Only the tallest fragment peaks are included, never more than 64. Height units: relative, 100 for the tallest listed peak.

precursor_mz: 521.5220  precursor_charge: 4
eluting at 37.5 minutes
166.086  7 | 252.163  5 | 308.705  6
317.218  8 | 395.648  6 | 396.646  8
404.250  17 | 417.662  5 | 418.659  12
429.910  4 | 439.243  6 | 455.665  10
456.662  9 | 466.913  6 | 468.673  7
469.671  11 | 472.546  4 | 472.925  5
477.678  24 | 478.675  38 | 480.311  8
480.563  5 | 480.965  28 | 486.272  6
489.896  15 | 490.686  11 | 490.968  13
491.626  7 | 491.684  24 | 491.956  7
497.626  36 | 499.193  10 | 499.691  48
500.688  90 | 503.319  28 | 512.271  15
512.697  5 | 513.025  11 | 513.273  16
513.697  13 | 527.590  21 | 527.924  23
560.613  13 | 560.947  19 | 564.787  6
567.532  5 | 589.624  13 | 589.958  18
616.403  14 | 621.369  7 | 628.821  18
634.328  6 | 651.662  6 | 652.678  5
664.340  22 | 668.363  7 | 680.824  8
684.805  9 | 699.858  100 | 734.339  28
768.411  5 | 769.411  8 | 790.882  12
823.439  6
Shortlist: {"RFVM(ox)ESGAKGC(cam)EVIVSGKL": "90%"}
Modified residues: oxidation on M4 and carbamidomethylation on C11
Chemical formula: C89H151N25O28S2
Cleavages seen: 6 of 18
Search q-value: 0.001
Protein: 40S ribosomal protein S3 (CHLRE_02g102250v5, A0A2K3E2C7)
Residues: 81-99
Organism: Chlamydomonas reinhardtii
Measured neutral mass: 2082.059 Da
What each peak is:
y3 317.218
y4 404.250
y5 503.319
y5^2 252.163
y6 616.403
y6^2 308.705
y16^3 560.947
b12^2 684.805
b13^2 734.339
b13^3 489.896
b14^2 790.882
b14^3 527.590
b15^3 560.613
b16^3 589.624
b14^3+i 527.924
b16^3+i 589.958

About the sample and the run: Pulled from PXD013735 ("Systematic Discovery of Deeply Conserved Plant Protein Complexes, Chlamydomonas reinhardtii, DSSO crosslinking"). Species: Chlamydomonas reinhardtii. The sample: run type: fraction series; strain: UTEX 90; material: whole-cell native extract; treatment: DSSO crosslinking (0.5 mM, 1 hour); extract: size exclusion chromatography fraction of native extract; fraction: SEC fraction 14. Protein digestion was performed with chymotrypsin. Note that the data were acquired on Orbitrap Fusion Lumos with CID fragmentation.